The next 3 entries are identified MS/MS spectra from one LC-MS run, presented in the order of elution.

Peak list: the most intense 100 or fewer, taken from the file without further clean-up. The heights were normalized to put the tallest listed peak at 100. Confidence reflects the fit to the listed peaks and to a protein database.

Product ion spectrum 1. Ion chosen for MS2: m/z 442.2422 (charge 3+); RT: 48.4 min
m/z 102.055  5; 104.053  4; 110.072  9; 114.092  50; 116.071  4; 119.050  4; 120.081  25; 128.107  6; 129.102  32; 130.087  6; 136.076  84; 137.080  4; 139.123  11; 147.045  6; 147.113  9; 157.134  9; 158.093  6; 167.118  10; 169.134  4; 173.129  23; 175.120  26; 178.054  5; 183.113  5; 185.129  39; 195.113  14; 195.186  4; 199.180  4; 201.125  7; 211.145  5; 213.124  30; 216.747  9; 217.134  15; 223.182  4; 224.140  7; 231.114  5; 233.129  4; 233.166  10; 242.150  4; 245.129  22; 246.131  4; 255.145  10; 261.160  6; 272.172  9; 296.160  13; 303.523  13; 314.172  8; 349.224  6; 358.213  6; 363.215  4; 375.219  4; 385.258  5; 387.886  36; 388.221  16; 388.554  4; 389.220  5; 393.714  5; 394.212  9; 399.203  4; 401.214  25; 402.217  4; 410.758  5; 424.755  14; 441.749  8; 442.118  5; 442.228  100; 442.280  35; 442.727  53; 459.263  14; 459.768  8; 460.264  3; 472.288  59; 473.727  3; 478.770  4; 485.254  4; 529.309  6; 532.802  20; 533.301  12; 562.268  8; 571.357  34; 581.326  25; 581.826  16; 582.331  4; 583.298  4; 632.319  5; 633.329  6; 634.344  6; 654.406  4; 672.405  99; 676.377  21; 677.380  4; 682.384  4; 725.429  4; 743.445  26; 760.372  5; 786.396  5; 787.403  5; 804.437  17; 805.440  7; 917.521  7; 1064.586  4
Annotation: 175.12 [y1+ +R], 401.21 [y3+ +PE], 529.31 [y4+ +K], 676.38 [y5+ +F], 804.44 [y6+ +Q], 917.52 [y7+ +I], 459.26 [y7++], 1064.59 [y8+ +F], 532.80 [y8++], 581.33 [y9++ +P], 387.89 [y9+++], 158.09 [y1-NH3+], 787.40 [y6-NH3+], 393.71 [y6-H2O++], 394.21 [y6-NH3++], 233.13 [a2+], 358.21 [int. PFI], 389.22 [int. FIQ], 102.06 [immonium E], 120.08 [immonium F], 136.08 [immonium Y], 137.08 [immonium Y isotope], 388.22 [y9+++ isotope], 388.55 [y9+++ 2nd isotope], 402.22 [y3+ isotope], 459.77 [y7++ isotope], 533.30 [y8++ isotope], 581.83 [y9++ isotope], 582.33 [y9++ 2nd isotope], 677.38 [y5+ isotope], 805.44 [y6+ isotope]
Putative peptide: YPFIQFKPER (98%)
Formula: C65H93N15O15 | Calculated monoisotopic mass: 1323.6976 Da | Precursor mass error: +5.4 ppm | Bonds covered: 8 of 9 | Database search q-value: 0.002 | Protein match: ATP-binding cassette domain-containing protein (KB449_04080, A0ABT6TBA8) | Protein positions: 304-313 | Measured neutral mass: 1323.705 Da

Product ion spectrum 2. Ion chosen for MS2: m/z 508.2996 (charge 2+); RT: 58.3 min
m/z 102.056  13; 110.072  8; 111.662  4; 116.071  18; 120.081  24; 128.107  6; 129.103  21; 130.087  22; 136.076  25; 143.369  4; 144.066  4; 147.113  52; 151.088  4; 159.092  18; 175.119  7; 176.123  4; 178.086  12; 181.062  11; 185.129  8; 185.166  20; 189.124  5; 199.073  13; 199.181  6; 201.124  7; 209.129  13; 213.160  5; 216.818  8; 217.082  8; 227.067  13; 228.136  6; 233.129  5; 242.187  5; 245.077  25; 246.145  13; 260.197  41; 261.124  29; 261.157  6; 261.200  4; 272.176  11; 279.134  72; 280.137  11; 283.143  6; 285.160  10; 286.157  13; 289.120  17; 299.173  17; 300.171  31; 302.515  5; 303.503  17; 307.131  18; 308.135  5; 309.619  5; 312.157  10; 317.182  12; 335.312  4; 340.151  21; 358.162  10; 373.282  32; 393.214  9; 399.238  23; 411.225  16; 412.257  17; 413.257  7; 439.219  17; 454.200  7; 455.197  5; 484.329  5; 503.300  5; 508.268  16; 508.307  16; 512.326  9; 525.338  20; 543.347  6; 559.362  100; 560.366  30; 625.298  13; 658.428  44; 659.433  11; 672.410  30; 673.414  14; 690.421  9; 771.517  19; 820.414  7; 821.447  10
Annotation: 147.11 [y1+ +K], 260.20 [y2+ +I], 373.28 [y3+ +L], 559.36 [y4+ +W], 658.43 [y5+ +V], 771.52 [y6+ +L], 245.08 [b2+ +ED], 358.16 [b3+ +L], 129.10 [y1-H2O+], 130.09 [y1-NH3+], 242.19 [y2-H2O+], 227.07 [b2-H2O+], 340.15 [b3-H2O+], 439.22 [b4-H2O+], 625.30 [b5-H2O+], 102.06 [a1+], 217.08 [a2+], 399.24 [int. LVW], 413.26 [int. WLI], 512.33 [int. LVWL], 159.09 [immonium W], 261.20 [y2+ isotope], 560.37 [y4+ isotope], 659.43 [y5+ isotope]
Putative peptide: EDLVWLIK (98%)
Formula: C49H78N10O13 | Calculated monoisotopic mass: 1014.5750 Da | Precursor mass error: +9.5 ppm | Bonds covered: 6 of 7 | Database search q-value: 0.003 | Measured neutral mass: 1014.585 Da

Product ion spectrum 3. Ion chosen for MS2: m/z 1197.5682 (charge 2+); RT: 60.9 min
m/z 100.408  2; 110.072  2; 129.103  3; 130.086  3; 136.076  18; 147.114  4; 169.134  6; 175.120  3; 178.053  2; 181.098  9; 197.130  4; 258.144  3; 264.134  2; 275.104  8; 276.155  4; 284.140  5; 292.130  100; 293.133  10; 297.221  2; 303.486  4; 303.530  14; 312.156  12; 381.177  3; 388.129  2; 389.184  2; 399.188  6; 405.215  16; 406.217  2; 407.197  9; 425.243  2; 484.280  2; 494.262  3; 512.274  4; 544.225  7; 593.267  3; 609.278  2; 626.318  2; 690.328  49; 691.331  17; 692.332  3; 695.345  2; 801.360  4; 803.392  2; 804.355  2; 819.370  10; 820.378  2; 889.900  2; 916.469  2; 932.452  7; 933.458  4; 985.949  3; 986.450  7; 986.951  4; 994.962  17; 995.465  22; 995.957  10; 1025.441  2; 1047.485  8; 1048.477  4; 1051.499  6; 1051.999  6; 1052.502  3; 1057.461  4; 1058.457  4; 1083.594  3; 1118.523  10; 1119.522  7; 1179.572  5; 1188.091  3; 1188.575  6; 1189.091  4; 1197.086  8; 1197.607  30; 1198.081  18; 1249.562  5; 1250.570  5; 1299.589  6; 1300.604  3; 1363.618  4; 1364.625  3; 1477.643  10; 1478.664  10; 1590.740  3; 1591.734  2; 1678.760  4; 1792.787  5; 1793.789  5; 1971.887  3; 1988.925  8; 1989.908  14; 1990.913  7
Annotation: 147.11 [y1+ +K], 276.16 [y2+ +E], 407.20 [y3+ +M], 690.33 [y5+ +PW], 819.37 [y6+ +E], 932.45 [y7+ +L], 1047.49 [y8+ +D], 1118.52 [y9+ +A], 1249.56 [y10+ +M], 292.13 [b2+ +YQ], 405.22 [b3+ +I], 129.10 [y1-H2O+], 130.09 [y1-NH3+], 258.14 [y2-H2O+], 389.18 [y3-H2O+], 801.36 [y6-H2O+], 275.10 [b2-NH3+], 264.13 [a2+], 1188.58 [p-H2O++], 284.14 [int. PW], 544.23 [int. EPWM], 136.08 [immonium Y], 293.13 [b2+ isotope], 406.22 [b3+ isotope], 691.33 [y5+ isotope], 692.33 [y5+ 2nd isotope], 820.38 [y6+ isotope], 933.46 [y7+ isotope], 1119.52 [y9+ isotope], 1250.57 [y10+ isotope]
Putative peptide: YQIPIDSINTMADLEPWMEK (90%)
Formula: C107H164N24O34S2 | Calculated monoisotopic mass: 2393.1283 Da | Precursor mass error: -2.7 ppm | Bonds covered: 11 of 19 | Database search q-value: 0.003 | Protein match: ABC transporter substrate-binding protein (KB449_19570, A0ABT6TMN1) | Protein positions: 203-222 | Measured neutral mass: 2393.122 Da

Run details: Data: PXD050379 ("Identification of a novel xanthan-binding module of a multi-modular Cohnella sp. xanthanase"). The material is from Cohnella sp. Conditions of this sample: strain: 56 VKM B-36720; genome: JAZDQE000000000; material: culture supernatant (secretome); extract: in-gel tryptic digest. The protease here was trypsin. Fragment spectra were generated by HCD and measured on Q Exactive HF.